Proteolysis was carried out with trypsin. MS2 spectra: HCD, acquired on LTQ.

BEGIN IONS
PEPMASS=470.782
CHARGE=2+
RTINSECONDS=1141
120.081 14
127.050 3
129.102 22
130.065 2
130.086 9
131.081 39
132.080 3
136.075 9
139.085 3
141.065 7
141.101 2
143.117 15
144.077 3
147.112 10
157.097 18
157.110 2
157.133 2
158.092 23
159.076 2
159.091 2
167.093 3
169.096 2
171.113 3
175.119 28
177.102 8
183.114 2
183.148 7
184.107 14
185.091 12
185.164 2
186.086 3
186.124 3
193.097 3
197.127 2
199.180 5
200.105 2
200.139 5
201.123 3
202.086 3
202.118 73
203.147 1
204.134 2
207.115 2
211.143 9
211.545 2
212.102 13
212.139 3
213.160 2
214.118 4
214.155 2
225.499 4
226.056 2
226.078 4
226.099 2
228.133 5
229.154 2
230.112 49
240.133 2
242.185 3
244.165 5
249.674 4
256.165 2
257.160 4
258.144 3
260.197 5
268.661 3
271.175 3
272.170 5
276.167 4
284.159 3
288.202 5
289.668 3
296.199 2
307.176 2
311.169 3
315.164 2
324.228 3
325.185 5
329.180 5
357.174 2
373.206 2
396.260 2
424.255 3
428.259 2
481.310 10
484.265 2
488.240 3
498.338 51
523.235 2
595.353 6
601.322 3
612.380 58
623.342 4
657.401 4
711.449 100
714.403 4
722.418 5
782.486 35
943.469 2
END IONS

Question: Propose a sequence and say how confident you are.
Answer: [Carbamidomethyl]-TAVNPLLR
Assignment confidence: probable
Runners-up: n/a

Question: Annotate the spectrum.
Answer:
a1 131.081
int(AV-CO) 143.117
y1-H2O 157.110
y1-NH3 158.092
b1 159.076
int(AV) 171.113
y1 175.119
int(PL-CO) 183.148
int(VN-CO) 186.124
a2 202.118
int(PL) 211.143
b2-H2O 212.102
int(VN) 214.118
b2 230.112
y4²⁺ 249.674
y2-NH3 271.175
y2 288.202
b3-H2O 311.169
int(PLL) 324.228
int(NPL) 325.185
b3 329.180
int(VNPL) 424.255
y4-NH3 481.310
y4 498.338
y5-NH3 595.353
y5 612.380
y6 711.449
y7 782.486

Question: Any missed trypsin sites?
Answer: Zero missed sites.

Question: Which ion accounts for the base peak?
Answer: The identity of the m/z 711.449 peak is y6: the last 6 residues (VNPLLR), charge 1+.

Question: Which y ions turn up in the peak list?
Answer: y1, y2, y4, y5, y6 and y7.

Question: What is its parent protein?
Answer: Photosystem I reaction center subunit XI, chloroplastic (PSAL, Q9SUI4), residues 96 to 103.